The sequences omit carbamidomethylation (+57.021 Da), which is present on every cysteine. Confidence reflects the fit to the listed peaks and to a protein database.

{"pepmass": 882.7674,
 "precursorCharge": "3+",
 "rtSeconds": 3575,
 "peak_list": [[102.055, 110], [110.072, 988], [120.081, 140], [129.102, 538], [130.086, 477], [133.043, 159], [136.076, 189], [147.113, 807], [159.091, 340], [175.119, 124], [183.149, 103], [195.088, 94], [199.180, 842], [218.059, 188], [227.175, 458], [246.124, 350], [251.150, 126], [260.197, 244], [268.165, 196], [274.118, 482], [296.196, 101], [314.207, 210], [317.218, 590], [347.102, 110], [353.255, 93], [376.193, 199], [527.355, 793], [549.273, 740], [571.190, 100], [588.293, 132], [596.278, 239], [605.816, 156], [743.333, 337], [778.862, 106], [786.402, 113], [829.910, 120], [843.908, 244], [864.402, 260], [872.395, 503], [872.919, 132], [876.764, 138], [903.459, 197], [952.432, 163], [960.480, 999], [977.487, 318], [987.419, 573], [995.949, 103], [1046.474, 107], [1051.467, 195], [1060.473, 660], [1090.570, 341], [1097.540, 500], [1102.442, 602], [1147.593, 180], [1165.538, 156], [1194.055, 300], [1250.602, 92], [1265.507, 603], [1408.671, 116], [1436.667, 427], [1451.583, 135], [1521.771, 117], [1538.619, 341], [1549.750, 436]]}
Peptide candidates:
1. GCTLRFELLGCELHGCSEPLGLK [near certain, 99%]
Modifications: only the fixed ones
Calculated mass: 2645.2764 Da
Error: +1.5 ppm
Share of listed intensity explained: 62%
Bonds covered: 16 of 22
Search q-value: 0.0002
Protein match: Lactadherin (Mfge8, P21956)
Taxon: Mus musculus
Measured neutral mass: 2645.280 Da
Order not fixed by the main ion series: G1-C2, T3-R5, F6-E7, C11-E12, P19-L20
Peak labels: 102.055: imm(E) | 110.072: imm(H) | 120.081: imm(F) | 129.102: y(1)-H2O | 130.086: y(1)-NH3 | 133.043: imm(C(cam)) | 147.113: y(1) | 195.088: internal HG | 218.059: b(2) | 251.150: internal LH | 260.197: y(2) | 268.165: internal PLG | 317.218: y(3) | 347.102: internal GCE | 527.355: y(5) | 549.273: y(10)^2 | 588.293: b(5) | 605.816: y(11)^2 | 778.862: y(14)^2 | 843.908: b(14)^2 | 864.402: b(7) | 876.764: parent-H2O^3 | 903.459: y(8) | 952.432: b(16)^2 | 960.480: y(9) | 977.487: b(8) | 995.949: b(17)^2 | 1051.467: b(18)-H2O^2 | 1060.473: b(18)^2 | 1090.570: b(9) | 1097.540: y(10) | 1147.593: b(10) | 1165.538: b(20)^2 | 1194.055: b(21)^2 | 1250.602: b(22)^2 | 1408.671: a(12) | 1436.667: b(12) | 1549.750: b(13)
Apparently also in the isolation window: LISWYDNEFGYSNR, charge 2, m/z 882.40; its peaks: 175.119: y(1) | 227.175: b(2) | 314.207: b(3) | 376.193: y(3) | 596.278: y(5) | 872.395: y(7)

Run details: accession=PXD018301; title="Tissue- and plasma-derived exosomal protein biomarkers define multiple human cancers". The study covers Homo sapiens and Mus musculus. Recorded for this sample: strain: 4T1 (breast cancer cell line); material: exosomes from cell culture supernatant; extract: sequential ultracentrifugation, tryptic digest. Enzyme used for proteolysis: trypsin. The technique used to fragment the peptides was HCD.